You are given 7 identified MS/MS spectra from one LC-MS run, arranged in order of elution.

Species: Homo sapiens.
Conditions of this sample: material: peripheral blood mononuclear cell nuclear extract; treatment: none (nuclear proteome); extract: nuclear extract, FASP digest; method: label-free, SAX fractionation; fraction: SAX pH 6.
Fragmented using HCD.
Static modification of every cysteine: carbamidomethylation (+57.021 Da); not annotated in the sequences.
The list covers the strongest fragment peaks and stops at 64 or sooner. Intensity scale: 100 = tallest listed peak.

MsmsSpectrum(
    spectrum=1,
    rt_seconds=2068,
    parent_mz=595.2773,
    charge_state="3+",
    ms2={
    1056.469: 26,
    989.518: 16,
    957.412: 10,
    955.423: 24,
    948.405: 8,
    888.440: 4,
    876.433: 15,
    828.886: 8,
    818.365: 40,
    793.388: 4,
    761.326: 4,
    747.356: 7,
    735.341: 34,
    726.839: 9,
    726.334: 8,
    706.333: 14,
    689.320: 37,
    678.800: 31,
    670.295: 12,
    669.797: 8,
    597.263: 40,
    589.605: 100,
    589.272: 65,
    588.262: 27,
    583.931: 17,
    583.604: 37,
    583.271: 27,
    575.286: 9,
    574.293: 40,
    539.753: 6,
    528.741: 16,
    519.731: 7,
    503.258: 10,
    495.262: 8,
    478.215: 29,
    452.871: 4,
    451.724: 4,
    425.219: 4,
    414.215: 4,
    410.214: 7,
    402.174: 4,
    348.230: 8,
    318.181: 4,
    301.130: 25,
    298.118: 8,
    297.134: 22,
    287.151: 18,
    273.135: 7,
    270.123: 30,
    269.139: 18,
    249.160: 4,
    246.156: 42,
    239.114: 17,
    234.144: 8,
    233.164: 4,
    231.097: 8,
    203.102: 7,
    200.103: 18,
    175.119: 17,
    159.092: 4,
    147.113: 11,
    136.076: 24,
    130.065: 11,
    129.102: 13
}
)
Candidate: QWIYHTHEDAQEAR
Assignment confidence: 99%
From protein: Phosphatidylinositol 3,4,5-trisphosphate-dependent Rac exchanger 1 protein (PREX1, Q8TCU6) | Precursor neutral mass: 1782.810 Da
Ion assignments: 175.119: y1 +R; 246.156: y2 +A; 503.258: y4 +QE; 574.293: y5 +A; 689.320: y6 +D; 818.365: y7 +E; 955.423: y8 +H; 478.215: y8^2; 1056.469: y9 +T; 528.741: y9^2; 597.263: y10^2 +H; 678.800: y11^2 +Y; 452.871: y11^3; 735.341: y12^2 +I; 519.731: y9-H2O^2; 588.262: y10-H2O^2; 669.797: y11-H2O^2; 726.334: y12-H2O^2; 297.134: b2-H2O; 298.118: b2-NH3; 410.214: b3-H2O; 761.326: b12-NH3^2; 287.151: a2; 589.272: parent-H2O^3; 589.605: parent-NH3^3; 200.103: int AQ; 239.114: int HT; 273.135: int YH-CO; 301.130: int YH; 402.174: int YHT; 414.215: int IYH; 136.076: Y immonium; 159.092: W immonium; 670.295: y11-H2O^2 isotope; 726.839: y12-H2O^2 isotope

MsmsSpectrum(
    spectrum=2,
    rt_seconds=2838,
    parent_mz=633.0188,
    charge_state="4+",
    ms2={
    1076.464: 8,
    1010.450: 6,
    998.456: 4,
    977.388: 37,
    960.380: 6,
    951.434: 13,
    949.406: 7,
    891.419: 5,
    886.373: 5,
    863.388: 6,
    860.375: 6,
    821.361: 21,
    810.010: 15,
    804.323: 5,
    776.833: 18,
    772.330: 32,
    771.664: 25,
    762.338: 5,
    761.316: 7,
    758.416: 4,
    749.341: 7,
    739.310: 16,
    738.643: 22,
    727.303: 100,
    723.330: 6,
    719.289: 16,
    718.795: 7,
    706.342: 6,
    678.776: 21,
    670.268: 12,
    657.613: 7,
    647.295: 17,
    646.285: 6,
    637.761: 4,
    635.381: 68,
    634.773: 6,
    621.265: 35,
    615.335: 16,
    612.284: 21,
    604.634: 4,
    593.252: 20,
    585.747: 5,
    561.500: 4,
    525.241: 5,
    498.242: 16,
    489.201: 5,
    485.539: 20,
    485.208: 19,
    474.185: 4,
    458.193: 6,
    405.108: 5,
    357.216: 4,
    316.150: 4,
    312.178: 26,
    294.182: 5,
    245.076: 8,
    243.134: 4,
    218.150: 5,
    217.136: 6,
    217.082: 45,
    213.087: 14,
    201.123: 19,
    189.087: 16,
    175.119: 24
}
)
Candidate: TDVDECKEVPDACFNHNGEHR
Assignment confidence: 99%
From protein: Thrombospondin-1 (THBS1, P07996) | Precursor neutral mass: 2528.046 Da
Ion assignments: 175.119: y1 +R; 312.178: y2 +H; 498.242: y4 +GE; 612.284: y5 +N; 749.341: y6 +H; 863.388: y7 +N; 1010.450: y8 +F; 585.747: y9^2 +C; 621.265: y10^2 +A; 678.776: y11^2 +D; 727.303: y12^2 +P; 485.208: y12^3; 776.833: y13^2 +V; 738.643: y18^3; 771.664: y19^3 +V; 810.010: y20^3 +D; 217.082: b2 +TD; 316.150: b3 +V; 977.388: b8; 489.201: b8^2; 1076.464: b9 +V; 670.268: y11-NH3^2; 718.795: y12-NH3^2; 189.087: a2; 213.087: int PD; 245.076: int DE; 357.216: int KEV; 405.108: int DEC; 485.539: y12^3 isotope

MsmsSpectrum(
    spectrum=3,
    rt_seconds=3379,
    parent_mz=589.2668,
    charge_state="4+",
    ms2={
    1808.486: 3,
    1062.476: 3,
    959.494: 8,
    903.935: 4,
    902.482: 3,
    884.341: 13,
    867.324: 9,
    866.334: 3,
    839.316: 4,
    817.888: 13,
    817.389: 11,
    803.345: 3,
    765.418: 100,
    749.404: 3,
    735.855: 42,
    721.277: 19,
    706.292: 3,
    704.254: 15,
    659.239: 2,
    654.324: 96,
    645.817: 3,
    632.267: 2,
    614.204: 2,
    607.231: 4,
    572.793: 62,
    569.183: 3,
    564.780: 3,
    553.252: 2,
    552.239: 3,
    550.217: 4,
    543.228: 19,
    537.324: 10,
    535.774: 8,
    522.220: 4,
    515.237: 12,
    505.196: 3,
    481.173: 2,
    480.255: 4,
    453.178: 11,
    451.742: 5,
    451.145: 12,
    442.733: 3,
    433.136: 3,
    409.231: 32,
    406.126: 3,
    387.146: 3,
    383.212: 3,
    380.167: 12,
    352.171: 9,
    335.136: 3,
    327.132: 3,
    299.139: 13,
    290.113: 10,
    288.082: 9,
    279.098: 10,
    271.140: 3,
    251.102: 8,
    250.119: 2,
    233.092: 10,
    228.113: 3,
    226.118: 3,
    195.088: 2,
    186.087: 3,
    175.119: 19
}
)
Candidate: YDGDVGNYYYGQGHPMKPHR
Assignment confidence: 99%
From protein: Histone deacetylase 1 (HDAC1, Q13547) | Precursor neutral mass: 2353.038 Da
Ion assignments: 175.119: y1 +R; 409.231: y3 +PH; 537.324: y4 +K; 765.418: y6 +PM; 383.212: y6^2; 902.482: y7 +H; 451.742: y7^2; 959.494: y8 +G; 480.255: y8^2; 572.793: y10^2 +GQ; 654.324: y11^2 +Y; 735.855: y12^2 +Y; 817.389: y13^2 +Y; 279.098: b2 +YD; 451.145: b4 +GD; 550.217: b5 +V; 607.231: b6 +G; 721.277: b7 +N; 884.341: b8 +Y; 535.774: y9-NH3^2; 645.817: y11-NH3^2; 433.136: b4-H2O; 704.254: b7-NH3; 866.334: b8-H2O; 251.102: a2; 522.220: a5; 186.087: int GQ; 195.088: int GH; 271.140: int VGN; 288.082: int DGD; 299.139: int YY-CO; 327.132: int YY; 335.136: int GNY; 380.167: int GQGH; 817.888: y13^2 isotope

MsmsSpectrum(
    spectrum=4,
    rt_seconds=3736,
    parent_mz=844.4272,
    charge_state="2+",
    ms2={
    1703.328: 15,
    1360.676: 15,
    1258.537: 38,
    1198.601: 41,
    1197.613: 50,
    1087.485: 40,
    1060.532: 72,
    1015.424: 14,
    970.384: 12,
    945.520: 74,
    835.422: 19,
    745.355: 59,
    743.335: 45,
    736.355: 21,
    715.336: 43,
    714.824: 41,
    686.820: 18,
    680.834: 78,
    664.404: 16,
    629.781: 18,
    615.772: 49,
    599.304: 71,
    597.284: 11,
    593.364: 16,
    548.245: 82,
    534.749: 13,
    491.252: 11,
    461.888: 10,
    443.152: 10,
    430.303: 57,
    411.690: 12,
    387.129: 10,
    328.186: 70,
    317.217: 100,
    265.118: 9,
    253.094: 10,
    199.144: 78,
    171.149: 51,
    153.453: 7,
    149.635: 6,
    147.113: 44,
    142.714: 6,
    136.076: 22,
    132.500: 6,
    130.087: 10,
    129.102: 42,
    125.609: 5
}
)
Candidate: VVEYHDGSHAYIGLK
Assignment confidence: 99%
From protein: von Willebrand factor (VWF, P04275) | Precursor neutral mass: 1686.840 Da
Ion assignments: 147.113: y1 +K; 317.217: y3 +GL; 430.303: y4 +I; 593.364: y5 +Y; 664.404: y6 +A; 945.520: y9 +GSH; 1060.532: y10 +D; 1197.613: y11 +H; 599.304: y11^2; 1360.676: y12 +Y; 680.834: y12^2; 745.355: y13^2 +E; 199.144: b2 +VV; 328.186: b3 +E; 491.252: b4 +Y; 743.335: b6 +HD; 548.245: b10^2; 1258.537: b11 +Y; 629.781: b11^2; 714.824: b13^2 +IG; 129.102: y1-H2O; 130.087: y1-NH3; 736.355: y13-H2O^2; 171.149: a2; 715.336: a6; 835.422: parent-H2O^2; 253.094: int HD; 136.076: Y immonium

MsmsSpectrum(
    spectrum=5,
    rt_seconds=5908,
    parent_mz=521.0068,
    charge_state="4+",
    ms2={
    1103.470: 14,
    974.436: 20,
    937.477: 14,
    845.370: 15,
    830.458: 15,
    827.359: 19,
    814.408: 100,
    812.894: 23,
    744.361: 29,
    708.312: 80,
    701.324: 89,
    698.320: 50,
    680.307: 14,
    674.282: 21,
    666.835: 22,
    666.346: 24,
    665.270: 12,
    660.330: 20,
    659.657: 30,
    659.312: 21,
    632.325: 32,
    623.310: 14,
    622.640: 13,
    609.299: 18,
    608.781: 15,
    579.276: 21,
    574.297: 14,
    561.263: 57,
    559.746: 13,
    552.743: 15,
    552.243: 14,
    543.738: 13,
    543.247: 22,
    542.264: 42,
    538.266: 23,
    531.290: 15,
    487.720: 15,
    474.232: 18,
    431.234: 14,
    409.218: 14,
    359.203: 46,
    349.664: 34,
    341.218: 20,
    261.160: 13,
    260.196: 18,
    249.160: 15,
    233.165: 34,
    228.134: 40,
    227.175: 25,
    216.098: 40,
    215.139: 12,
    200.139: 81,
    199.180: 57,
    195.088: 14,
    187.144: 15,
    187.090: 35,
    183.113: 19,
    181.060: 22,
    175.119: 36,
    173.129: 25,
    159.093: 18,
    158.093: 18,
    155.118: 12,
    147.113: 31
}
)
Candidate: SQLQHGLTLEFEHSDSPR
Assignment confidence: 99%
From protein: Integrator complex subunit 2 (INTS2, Q9H0H0) | Precursor neutral mass: 2079.998 Da
Ion assignments: 175.119: y1 +R; 359.203: y3 +SP; 474.232: y4 +D; 561.263: y5 +S; 698.320: y6 +H; 349.664: y6^2; 827.359: y7 +E; 974.436: y8 +F; 487.720: y8^2; 1103.470: y9 +E; 552.243: y9^2; 608.781: y10^2 +L; 659.312: y11^2 +T; 744.361: y13^2 +GL; 812.894: y14^2 +H; 542.264: y14^3; 622.640: y16^3 +LQ; 216.098: b2 +SQ; 158.093: y1-NH3; 543.247: y5-H2O; 680.307: y6-H2O; 543.738: y9-NH3^2; 409.218: int HGLT; 552.743: y9^2 isotope

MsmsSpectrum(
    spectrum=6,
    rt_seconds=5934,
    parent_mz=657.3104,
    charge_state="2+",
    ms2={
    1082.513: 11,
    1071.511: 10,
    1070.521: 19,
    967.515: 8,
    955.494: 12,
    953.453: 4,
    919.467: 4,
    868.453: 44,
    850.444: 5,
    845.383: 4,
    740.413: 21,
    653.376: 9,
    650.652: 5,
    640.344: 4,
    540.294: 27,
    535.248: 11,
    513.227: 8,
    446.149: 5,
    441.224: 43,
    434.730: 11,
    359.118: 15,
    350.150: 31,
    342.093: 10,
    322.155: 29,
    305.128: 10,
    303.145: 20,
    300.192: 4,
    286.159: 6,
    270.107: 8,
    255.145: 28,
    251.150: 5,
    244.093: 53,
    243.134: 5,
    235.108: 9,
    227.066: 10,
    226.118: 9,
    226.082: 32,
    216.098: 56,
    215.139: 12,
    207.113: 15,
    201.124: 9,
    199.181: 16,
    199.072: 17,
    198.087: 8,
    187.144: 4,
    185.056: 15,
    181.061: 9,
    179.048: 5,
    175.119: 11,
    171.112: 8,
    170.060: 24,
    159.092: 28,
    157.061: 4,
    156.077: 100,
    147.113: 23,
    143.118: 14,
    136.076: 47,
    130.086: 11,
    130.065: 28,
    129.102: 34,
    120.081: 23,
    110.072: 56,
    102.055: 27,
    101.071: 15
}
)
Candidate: NEDSQSIVWVH
Assignment confidence: 99%
From protein: Ataxin-10 (ATXN10, Q9UBB4) | Precursor neutral mass: 1312.606 Da
Ion assignments: 156.077: y1 +H; 255.145: y2 +V; 441.224: y3 +W; 540.294: y4 +V; 653.376: y5 +I; 740.413: y6 +S; 868.453: y7 +Q; 434.730: y7^2; 955.494: y8 +S; 1070.521: y9 +D; 244.093: b2 +NE; 359.118: b3 +D; 446.149: b4 +S; 850.444: y7-H2O; 226.082: b2-H2O; 227.066: b2-NH3; 342.093: b3-NH3; 216.098: a2; 201.124: int SI; 300.192: int SIV; 101.071: Q immonium; 102.055: E immonium; 110.072: H immonium; 159.092: W immonium

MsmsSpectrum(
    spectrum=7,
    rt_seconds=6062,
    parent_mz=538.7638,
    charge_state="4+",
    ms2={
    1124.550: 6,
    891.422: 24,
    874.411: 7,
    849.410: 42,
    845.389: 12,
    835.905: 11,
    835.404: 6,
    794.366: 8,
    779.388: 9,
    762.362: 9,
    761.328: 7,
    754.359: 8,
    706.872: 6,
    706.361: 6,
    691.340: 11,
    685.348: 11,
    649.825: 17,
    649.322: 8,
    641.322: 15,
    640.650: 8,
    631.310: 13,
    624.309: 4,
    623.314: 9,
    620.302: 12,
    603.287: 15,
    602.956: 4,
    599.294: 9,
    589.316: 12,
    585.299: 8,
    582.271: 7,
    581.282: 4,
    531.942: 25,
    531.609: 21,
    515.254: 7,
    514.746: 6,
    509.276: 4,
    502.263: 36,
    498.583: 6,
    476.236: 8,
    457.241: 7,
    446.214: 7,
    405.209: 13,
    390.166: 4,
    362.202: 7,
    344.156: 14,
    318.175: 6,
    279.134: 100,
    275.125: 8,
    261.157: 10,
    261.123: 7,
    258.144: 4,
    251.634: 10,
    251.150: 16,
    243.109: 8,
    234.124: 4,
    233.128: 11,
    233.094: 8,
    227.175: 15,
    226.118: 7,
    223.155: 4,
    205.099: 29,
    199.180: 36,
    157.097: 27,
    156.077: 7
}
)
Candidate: TMLHYDLLHHPYEPSGNK
Assignment confidence: 99%
From protein: Cell division cycle 5-like protein (CDC5L, Q99459) | Precursor neutral mass: 2151.026 Da
Ion assignments: 261.157: y2 +NK; 318.175: y3 +G; 405.209: y4 +S; 502.263: y5 +P; 251.634: y5^2; 631.310: y6 +E; 794.366: y7 +Y; 891.422: y8 +P; 446.214: y8^2; 514.746: y9^2 +H; 835.404: y14^2; 602.956: y15^3 +H; 640.650: y16^3 +L; 233.094: b2 +TM; 761.328: b6; 874.411: b7 +L; 1124.550: b9 +LH; 205.099: a2; 390.166: int PYE; 835.905: y14^2 isotope